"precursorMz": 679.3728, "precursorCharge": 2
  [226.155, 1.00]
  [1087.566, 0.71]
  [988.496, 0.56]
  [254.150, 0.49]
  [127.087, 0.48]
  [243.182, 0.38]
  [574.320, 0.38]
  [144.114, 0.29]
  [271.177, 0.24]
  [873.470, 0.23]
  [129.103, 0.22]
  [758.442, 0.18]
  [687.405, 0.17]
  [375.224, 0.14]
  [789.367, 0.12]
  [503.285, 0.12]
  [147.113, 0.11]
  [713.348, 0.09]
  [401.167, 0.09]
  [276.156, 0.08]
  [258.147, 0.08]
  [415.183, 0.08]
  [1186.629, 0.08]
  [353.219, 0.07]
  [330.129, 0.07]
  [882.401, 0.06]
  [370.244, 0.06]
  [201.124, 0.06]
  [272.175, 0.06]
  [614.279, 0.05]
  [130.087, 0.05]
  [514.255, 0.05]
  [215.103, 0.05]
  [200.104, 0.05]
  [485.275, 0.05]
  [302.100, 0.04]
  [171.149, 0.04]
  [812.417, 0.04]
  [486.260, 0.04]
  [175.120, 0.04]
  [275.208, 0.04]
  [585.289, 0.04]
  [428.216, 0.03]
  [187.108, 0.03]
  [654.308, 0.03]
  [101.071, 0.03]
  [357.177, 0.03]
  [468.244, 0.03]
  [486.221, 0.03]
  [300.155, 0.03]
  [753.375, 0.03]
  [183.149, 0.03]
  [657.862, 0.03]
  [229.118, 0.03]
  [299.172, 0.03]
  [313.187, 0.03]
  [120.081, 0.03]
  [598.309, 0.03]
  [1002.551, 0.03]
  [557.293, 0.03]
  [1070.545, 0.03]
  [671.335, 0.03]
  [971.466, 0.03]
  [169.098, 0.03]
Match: K(carb)VVDDAIAQVEK (90%)
PTMs: carbamylation on K1; Monoisotopic mass: 1356.7249 Da; Intensity explained: 70%; Cleavages seen: 11 of 11; Observed mass: 1356.731 Da; Order not shown by the fragments: none
Peaks accounted for:
1087.566: y10
988.496: y9
254.150: b2-17
243.182: a2
574.320: y5
144.114: a1
271.177: b2
873.470: y8
129.103: y1-18
758.442: y7
687.405: y6
375.224: y3
503.285: y4
147.113: y1
401.167: int. VDDA
276.156: y2
258.147: y2-18
415.183: int. DDAI
1186.629: y11
353.219: b3-17
330.129: int. VDD
370.244: b3
201.124: int. VE-28
130.087: y1-17
215.103: int. VD
200.104: int. AQ
485.275: b4
302.100: int. DDA
486.260: y4-17
428.216: int. AQVE
187.108: int. VD-28
654.308: b6-17
101.071: imm Q
357.177: int. QVE
468.244: b4-17
300.155: int. DAI
229.118: int. VE
299.172: int. AQV
313.187: int. IAQ
557.293: y5-17
1070.545: y10-17
671.335: b6
971.466: y9-17

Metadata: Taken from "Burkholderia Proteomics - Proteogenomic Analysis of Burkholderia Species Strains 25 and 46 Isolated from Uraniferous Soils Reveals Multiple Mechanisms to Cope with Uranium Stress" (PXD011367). The analysed material came from Burkholderia sp. H5.7(2011). Conditions of this sample: strain: SRS-46; genome: SAMN08567954; material: cells; treatment: uranyl nitrate; dose: 1000 µM uranium; time: 1 day; medium: 4 M medium with 0.04% yeast extract. The enzyme used for digestion was trypsin. Instrument: Q Exactive.